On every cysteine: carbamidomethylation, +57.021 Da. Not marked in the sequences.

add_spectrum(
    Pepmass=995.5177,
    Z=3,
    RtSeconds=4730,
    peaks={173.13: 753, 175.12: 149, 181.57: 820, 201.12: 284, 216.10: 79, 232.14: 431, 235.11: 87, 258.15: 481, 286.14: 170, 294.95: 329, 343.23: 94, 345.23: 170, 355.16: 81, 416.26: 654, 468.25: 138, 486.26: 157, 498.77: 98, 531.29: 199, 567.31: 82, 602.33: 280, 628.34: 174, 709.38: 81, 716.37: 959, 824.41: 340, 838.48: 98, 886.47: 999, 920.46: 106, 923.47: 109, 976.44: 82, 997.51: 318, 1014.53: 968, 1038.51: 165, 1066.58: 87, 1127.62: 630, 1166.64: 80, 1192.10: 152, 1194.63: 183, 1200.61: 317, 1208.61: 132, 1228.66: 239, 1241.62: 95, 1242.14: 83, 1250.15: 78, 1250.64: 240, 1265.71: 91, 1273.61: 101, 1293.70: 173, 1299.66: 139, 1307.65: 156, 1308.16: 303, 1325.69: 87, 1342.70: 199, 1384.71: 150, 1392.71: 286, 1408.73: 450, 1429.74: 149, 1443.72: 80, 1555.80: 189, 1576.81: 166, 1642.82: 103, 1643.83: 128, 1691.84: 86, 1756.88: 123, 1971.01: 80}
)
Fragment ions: 175.12 -> y1 +R | 232.14 -> y2 +G | 345.23 -> y3 +L | 416.26 -> y4 +A | 531.29 -> y5 +D | 602.33 -> y6 +A | 716.37 -> y7 +N | 886.47 -> y8 +K[+42.0106] | 1014.53 -> y9 +Q | 1127.62 -> y10 +L | 1228.66 -> y11 +T | 1342.70 -> y12 +N | 1429.74 -> y13 +S | 1576.81 -> y14 +F | 1691.84 -> y15 +D | 1200.61 -> y21++ | 1250.15 -> y22++ +V | 1307.65 -> y23++ +D | 1392.71 -> y25++ +GL | 201.12 -> b2 +SL | 258.15 -> b3 +G | 486.26 -> b5 +LD | 838.48 -> b8 +VPR | 1066.58 -> b10 +PM | 1194.63 -> b11 +Q | 1293.70 -> b12 +V | 1408.73 -> b13 +D | 1555.80 -> b14 +F | 1642.82 -> b15 +S | 1756.88 -> b16 +N | 1971.01 -> b18 +TL | 997.51 -> y9-NH3 | 498.77 -> y9-H2O++ | 1325.69 -> y12-NH3 | 1241.62 -> y22-NH3++ | 468.25 -> b5-H2O | 567.31 -> b6-H2O | 920.46 -> b17-H2O++ | 173.13 -> a2 | 1166.64 -> a11 | 1265.71 -> a12 | 216.10 -> int(NT) | 235.11 -> int(FS) | 286.14 -> int(GLD) | 709.38 -> int(PRPMQV) | 1308.16 -> y23++ 13C | 1643.83 -> b15 13C
Proposed peptide: SLGLDVPRPMQVDFSNTLQK[+42.0106]NADALGR, 99%
Mods: acetylation on K20 | Precursor error: +4.3 ppm | Explained intensity: 79% | Backbone bonds with an ion: 23 of 26 | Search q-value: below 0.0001 | Protein match: 2-isopropylmalate synthase 2, mitochondrial (LEU9, Q12166) | Species: Saccharomyces cerevisiae | Order not fixed by the main ion series: S1-L2, P7-R8, P9-M10

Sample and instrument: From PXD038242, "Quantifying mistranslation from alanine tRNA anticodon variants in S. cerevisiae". Species: Saccharomyces cerevisiae. Experimental condition: material: cells; medium: medium lacking leucine and uracil. Peptides were generated by digestion with trypsin. Note that the data were acquired on Orbitrap Eclipse with HCD fragmentation.